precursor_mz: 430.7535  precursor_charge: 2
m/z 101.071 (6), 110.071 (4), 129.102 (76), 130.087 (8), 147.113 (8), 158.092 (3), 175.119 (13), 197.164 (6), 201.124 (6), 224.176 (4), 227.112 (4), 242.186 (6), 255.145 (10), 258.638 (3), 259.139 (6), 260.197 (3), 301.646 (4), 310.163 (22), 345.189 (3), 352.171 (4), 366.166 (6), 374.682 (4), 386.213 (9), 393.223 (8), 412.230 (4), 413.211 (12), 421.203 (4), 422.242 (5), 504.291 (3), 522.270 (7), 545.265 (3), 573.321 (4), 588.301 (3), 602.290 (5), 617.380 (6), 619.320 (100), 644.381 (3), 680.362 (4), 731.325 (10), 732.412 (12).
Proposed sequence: KLPEFAR
Match confidence: 0.99
Modified residues: none
Formula: C40H65N11O10
Calculated mass: 859.4916 Da
Error: +1.0 ppm
Share of listed intensity explained: 46%
Bond coverage: 5 of 6
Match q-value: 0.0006
Precursor neutral mass: 859.492 Da
Order not fixed by the main ion series: F5-A6
Ions assigned: {"y1": 175.119, "y3": 393.223, "y4": 522.270, "y5": 619.320, "y5²⁺": 310.163, "y6": 732.412, "b2": 242.186, "y1-NH3": 158.092, "y5-NH3": 602.290, "y5-NH3²⁺": 301.646, "b2-H2O": 224.176, "p-NH3²⁺": 422.242}

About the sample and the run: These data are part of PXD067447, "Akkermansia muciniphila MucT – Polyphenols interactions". Species: Akkermansia muciniphila ATCC BAA-835. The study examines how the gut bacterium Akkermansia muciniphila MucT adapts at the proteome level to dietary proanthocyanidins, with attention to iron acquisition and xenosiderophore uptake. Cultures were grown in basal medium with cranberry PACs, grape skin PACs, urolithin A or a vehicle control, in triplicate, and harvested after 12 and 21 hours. Conditions of this sample: strain: MucT (ATCC BAA-835); material: cells; medium: basal medium; treatment: vehicle control; time: 12 h. The protease used was trypsin. Precursors were fragmented using HCD; instrument: Orbitrap Exploris 480.